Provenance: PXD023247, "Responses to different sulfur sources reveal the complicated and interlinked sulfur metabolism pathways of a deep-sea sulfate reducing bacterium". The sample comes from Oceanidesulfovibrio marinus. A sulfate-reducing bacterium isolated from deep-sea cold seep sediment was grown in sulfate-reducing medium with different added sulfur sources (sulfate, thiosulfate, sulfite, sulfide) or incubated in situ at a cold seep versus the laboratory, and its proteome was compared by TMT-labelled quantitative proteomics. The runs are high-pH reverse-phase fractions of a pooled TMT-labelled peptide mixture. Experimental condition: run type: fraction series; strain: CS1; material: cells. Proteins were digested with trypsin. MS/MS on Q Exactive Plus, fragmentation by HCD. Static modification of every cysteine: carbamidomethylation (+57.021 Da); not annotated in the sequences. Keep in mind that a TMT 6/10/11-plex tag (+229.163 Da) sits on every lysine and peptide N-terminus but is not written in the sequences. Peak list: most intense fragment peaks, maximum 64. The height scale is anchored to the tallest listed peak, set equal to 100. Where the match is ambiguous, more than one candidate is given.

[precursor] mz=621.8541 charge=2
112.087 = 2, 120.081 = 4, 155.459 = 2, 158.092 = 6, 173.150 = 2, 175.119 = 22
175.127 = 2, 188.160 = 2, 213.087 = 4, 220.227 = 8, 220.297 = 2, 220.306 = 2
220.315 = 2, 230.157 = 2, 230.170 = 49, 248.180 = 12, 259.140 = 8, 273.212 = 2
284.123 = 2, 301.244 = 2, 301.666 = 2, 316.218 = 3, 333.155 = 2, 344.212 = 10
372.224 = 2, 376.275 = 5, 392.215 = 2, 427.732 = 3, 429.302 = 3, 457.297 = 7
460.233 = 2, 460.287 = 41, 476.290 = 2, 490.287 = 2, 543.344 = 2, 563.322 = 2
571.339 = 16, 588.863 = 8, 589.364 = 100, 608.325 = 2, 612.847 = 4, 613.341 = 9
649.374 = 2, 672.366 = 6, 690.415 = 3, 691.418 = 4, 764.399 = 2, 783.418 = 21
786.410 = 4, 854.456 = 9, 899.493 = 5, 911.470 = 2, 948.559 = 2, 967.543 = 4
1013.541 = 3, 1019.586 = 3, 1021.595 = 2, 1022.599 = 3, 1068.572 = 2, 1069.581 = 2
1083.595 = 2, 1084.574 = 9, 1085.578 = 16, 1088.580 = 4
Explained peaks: 112.087 = imm(R-NH3) | 158.092 = y1-NH3 | 175.119 = y1 | 230.170 = tag ion | 259.140 = y2-NH3 | 284.123 = int. PDA | 316.218 = a1 | 344.212 = b1 | 372.224 = y3-NH3 | 429.302 = a2 | 457.297 = b2 | 460.287 = y4 | 543.344 = a3 | 571.339 = b3 | 612.847 = p-H2O++ | 613.341 = p-NH3++ | 672.366 = y6 | 783.418 = b5 | 786.410 = y7 | 854.456 = b6 | 899.493 = y8 | 967.543 = b7
Candidate: NLNPDALTR [confident, 99%]
Mods: only the fixed ones
Monoisotopic mass: 1241.6931 Da
Mass error: +0.4 ppm
Share of listed intensity explained: 50%
Backbone bonds with an ion: 7 of 8
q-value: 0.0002
From protein: NADH-quinone oxidoreductase subunit K (nuoK, A0A6P1ZJI7)
Residues: 90-98
Species: Oceanidesulfovibrio marinus
Measured neutral mass: 1241.694 Da
Residues whose order the peaks leave open: P4-D5